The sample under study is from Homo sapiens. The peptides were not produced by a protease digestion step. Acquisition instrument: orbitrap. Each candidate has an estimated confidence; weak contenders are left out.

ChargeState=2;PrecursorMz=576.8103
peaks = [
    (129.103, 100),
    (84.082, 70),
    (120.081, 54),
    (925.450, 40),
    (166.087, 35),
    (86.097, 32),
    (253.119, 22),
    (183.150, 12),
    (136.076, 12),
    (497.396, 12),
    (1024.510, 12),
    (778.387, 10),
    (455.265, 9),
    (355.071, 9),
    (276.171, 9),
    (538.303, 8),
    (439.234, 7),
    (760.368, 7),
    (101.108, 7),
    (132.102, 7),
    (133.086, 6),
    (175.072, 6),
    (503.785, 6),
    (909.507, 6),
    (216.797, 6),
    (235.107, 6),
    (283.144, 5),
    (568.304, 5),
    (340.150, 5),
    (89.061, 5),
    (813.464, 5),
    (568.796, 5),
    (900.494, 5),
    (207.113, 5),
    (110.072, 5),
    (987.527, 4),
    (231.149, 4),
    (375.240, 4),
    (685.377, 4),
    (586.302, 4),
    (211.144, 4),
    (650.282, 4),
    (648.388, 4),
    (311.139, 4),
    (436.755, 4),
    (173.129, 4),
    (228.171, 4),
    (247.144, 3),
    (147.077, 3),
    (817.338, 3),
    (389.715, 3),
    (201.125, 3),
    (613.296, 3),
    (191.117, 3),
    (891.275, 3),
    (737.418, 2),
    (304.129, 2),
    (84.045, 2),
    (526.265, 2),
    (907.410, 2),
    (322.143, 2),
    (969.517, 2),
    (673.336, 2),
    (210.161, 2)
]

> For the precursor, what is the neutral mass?
1151.606 Da, from (m/z − 1.00728) × 2.

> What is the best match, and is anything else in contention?
- KVFKYFSSF (99%)

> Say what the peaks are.
K-NH3 immonium = 84.082; a1 = 101.108; F immonium = 120.081; Y immonium = 136.076; y1 = 166.087; b2-H2O = 210.161; b2-NH3 = 211.144; b2 = 228.171; y2-H2O = 235.107; y2 = 253.119; y3-H2O = 322.143; y3 = 340.150; b3 = 375.240; internal-FKY = 439.234; internal-KYFS = 526.265; internal-VFKY = 538.303; precursor-NH3²⁺ = 568.304; internal-FKYF = 586.302; b5-H2O = 648.388; y5 = 650.282; y6-H2O = 760.368; y6 = 778.387; b6 = 813.464; b7 = 900.494; y7 = 925.450; b8-H2O = 969.517; b8 = 987.527; y8 = 1024.510

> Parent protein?
Zinc finger protein 486 (ZNF486, Q96H40), residues 245 to 253.

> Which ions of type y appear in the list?
y1, y2, y3, y5, y6, y7 and y8.

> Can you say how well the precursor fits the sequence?
m/z calculated: 576.8080. Resulting error: +3.9 ppm.